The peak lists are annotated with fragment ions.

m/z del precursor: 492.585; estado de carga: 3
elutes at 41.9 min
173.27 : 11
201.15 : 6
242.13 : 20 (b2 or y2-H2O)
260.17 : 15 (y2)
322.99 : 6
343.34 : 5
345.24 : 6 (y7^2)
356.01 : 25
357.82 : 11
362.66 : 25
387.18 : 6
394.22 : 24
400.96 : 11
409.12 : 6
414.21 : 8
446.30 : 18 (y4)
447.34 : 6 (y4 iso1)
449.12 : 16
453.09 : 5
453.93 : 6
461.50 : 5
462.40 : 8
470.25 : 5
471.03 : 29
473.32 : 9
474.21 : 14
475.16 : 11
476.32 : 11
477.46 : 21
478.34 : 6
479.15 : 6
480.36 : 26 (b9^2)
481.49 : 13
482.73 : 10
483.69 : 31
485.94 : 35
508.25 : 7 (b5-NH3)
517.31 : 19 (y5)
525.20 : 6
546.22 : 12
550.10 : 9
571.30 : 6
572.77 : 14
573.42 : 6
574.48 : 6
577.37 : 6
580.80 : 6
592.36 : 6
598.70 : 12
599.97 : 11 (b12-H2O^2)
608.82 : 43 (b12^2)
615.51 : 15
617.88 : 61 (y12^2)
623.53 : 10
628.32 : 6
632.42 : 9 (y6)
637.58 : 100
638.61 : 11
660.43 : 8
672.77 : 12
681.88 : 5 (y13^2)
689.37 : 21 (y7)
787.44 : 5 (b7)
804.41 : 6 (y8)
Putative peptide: LKPADFDGDAADLK
Chance of being right: 99%
Chemical formula: C65H102N16O23 | Theoretical neutral mass: 1474.7304 Da | Backbone bonds with an ion: 8 of 13 | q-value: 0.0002 | From protein: Glycine cleavage system H protein (gcvH, A0A1E7YWM3) | Protein's organism: Acidithiobacillus caldus | Observed mass: 1474.733 Da | Residues whose order the peaks leave open: P3-F6, A11-D12, L13-K14

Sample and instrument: Biological source: Acidithiobacillus caldus. Sample conditions: strain: DSM 8584; genome: GCF_000175575.2; setting: axenic continuous culture, 38 °C; medium: Mackintosh basal salt medium with 5 mM potassium tetrathionate, pH 2.0. The peptides result from digestion with trypsin. Spectra were recorded on LTQ Orbitrap Elite using CID fragmentation. Expect fragment mass errors of up to 0.5 m/z.